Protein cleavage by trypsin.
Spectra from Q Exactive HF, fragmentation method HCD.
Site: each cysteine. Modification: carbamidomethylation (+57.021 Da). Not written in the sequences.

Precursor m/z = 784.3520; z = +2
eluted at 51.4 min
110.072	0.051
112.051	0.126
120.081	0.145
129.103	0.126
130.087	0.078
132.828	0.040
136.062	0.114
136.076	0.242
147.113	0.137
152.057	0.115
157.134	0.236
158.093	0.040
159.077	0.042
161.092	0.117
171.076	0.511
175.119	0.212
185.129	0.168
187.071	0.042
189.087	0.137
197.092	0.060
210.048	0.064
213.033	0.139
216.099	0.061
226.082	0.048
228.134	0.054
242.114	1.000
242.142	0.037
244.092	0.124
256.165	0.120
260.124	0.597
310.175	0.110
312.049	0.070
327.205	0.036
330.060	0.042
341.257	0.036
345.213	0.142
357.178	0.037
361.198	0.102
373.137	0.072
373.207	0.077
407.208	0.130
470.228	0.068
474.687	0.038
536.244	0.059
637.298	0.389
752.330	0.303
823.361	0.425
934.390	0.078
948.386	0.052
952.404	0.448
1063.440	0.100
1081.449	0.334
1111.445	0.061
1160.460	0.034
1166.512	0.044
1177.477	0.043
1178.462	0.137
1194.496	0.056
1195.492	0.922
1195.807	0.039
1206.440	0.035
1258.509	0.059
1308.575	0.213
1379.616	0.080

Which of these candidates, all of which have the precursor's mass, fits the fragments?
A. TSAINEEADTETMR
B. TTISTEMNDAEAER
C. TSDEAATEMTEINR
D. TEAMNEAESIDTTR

It is A, TSAINEEADTETMR. The b and y ion matches total 13 for A, 1 for B, 3 for C and 1 for D.

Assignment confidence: 0.99
Annotated peaks: int AI-CO 157.134, y1-NH3 158.093, int SA 159.077, a2 161.092, b2-H2O 171.076, y1 175.119, int AI 185.129, int AD 187.071, b2 189.087, int NE-CO 216.099, int NE-H2O 226.082, int IN 228.134, b3-H2O 242.114, int NE 244.092, b3 260.124, a4 345.213, int INE 357.178, int NEE 373.137, b4 373.207, y3 407.208, b5-NH3 470.228, y5 637.298, y6 752.330, y7 823.361, y8-H2O 934.390, y8 952.404, y9-H2O 1063.440, y9 1081.449, y10-H2O 1177.477, y10-NH3 1178.462, y10 1195.492, y11 1308.575, y12 1379.616